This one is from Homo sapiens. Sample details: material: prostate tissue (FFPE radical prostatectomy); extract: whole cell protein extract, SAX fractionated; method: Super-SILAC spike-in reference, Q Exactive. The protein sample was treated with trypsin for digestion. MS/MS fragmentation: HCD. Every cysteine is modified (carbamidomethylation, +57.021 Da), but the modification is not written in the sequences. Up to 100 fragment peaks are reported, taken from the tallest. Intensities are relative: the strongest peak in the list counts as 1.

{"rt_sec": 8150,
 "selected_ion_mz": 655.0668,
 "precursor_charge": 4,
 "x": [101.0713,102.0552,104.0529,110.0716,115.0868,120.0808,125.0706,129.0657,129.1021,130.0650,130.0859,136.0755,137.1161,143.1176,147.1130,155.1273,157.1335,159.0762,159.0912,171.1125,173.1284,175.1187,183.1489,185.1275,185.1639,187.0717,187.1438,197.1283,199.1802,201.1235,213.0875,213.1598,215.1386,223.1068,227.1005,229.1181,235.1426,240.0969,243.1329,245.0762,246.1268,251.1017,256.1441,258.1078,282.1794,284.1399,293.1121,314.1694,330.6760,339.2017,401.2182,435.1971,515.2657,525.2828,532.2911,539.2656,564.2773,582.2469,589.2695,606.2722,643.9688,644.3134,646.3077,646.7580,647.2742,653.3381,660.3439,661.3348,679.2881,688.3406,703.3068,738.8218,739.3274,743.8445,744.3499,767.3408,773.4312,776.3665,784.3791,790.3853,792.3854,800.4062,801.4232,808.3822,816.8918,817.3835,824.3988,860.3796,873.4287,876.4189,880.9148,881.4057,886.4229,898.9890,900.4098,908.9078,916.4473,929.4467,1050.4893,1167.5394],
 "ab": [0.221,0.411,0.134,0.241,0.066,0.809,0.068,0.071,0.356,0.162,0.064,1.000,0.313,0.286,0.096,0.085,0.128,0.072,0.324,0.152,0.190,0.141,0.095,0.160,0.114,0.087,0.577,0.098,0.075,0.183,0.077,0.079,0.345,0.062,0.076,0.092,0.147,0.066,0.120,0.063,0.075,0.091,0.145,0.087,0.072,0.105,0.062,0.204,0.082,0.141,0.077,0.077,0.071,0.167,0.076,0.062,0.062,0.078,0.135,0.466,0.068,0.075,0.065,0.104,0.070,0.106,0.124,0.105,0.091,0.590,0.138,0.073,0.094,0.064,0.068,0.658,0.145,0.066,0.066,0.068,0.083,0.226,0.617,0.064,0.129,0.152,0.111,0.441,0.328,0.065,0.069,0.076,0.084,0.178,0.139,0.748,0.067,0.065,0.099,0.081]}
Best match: YRDPGVLPWGALEEEEEDGGRSR
How sure: 0.99
Next best: -
Modifications: none
Precursor mass error: +6.7 ppm
Protein match: Voltage-gated chloride channel TMC4 (TMC4, Q7Z404)
Location: 51-73
Order taken from the database: Y1-D3, P4-G5, L12-E13, E17-D18, G19-S22
Matched peaks:
  102.0552 immonium E
  136.0755 immonium Y
  159.0912 immonium W
  175.1187 y1
  314.1694 int ALE
  401.2182 b7(2+)
  435.1971 b3
  515.2657 y5-17
  525.2828 int PWGAL
  532.2911 y5
  582.2469 y10(2+)
  589.2695 b5
  606.2722 y16(3+)
  643.9688 y17(3+)
  660.3439 a6
  688.3406 b6
  703.3068 y12(2+)
  738.8218 y13(2+)
  739.3274 y13(2+) 13C
  767.3408 y14(2+)
  773.4312 a7
  776.3665 y7
  792.3854 b14(2+)
  801.4232 b7
  860.3796 y15(2+)
  908.9078 y16(2+)